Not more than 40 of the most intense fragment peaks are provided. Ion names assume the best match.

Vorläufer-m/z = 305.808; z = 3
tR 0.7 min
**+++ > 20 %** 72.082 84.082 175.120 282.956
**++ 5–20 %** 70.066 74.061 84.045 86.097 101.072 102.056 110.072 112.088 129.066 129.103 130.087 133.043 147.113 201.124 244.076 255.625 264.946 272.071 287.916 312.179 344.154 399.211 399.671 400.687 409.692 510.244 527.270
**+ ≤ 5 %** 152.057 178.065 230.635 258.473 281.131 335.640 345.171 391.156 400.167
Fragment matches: 175.120 [y1 +R], 312.179 [y2 +H], 399.211 [y3 +S], 527.270 [y4 +Q], 344.154 [y5(2+) +C(cam)], 510.244 [y4-17], 255.625 [y4-17(2+)], 335.640 [y5-17(2+)], 399.671 [y6-18(2+)], 201.124 [a2], 72.082 [imm V], 84.045 [imm E-18], 101.072 [imm Q], 102.056 [imm E], 110.072 [imm H], 112.088 [imm R-17], 133.043 [imm C(cam)]
Candidate: VEC(cam)QSHR (0.99)
Formula: C35H58N14O13S
Monoisotopic mass: 914.4028 Da
Matched intensity: 55%
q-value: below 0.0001
Order not fixed by the main ion series: V1-E2

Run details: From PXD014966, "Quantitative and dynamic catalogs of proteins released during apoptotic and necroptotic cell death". The material is from Homo sapiens. Sample conditions: treatment: vehicle (DMSO); time: 7 h; method: label-free. Protease for the digest: trypsin. MS2 fragmentation method: HCD.